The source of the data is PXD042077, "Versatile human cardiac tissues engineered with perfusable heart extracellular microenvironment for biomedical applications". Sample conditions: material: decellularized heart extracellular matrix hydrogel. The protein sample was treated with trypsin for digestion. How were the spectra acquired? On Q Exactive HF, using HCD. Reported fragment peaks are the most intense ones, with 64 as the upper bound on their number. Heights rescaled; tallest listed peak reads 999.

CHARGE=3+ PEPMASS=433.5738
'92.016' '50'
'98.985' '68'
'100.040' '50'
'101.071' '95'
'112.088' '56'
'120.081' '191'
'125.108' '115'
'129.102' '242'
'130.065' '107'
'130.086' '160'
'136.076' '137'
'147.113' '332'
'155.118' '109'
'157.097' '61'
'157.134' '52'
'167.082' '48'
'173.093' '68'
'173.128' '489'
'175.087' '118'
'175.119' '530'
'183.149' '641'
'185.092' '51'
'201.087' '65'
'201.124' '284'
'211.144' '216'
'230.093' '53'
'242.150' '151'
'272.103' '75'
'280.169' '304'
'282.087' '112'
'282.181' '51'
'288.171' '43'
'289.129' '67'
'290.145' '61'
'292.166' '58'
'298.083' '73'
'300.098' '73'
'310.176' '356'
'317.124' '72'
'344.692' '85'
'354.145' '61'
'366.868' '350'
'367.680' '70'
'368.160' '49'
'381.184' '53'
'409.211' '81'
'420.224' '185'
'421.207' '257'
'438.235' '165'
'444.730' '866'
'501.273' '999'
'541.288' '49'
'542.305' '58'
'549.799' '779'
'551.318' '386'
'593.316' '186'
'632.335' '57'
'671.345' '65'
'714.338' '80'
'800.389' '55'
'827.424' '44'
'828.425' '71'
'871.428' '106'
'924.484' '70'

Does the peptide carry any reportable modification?
None.

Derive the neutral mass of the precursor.
Multiplying (m/z − 1.00728) by 3 gives a neutral mass of 1297.700 Da.

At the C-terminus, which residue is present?
It is arginine (R).

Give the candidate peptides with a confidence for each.
LSPLAEELRDR (prob. 99%)

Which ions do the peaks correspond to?
R-NH3 immonium 112.088
int. SP-CO 157.097
int. SP-H2O 167.082
int. AE-CO 173.093
a2 173.128
y1 175.119
int. PL-CO 183.149
int. SP 185.092
int. AE 201.087
b2 201.124
int. PL 211.144
y4^2 280.169
int. PLA 282.181
y2 290.145
y5^2 344.692
y9^3 366.868
y6^2 409.211
y7^2 444.730
y8^2 501.273
y9-NH3^2 541.288
y4-NH3 542.305
y9^2 549.799
y10^2 593.316
y5-NH3 671.345
y6-NH3 800.389
y7-NH3 871.428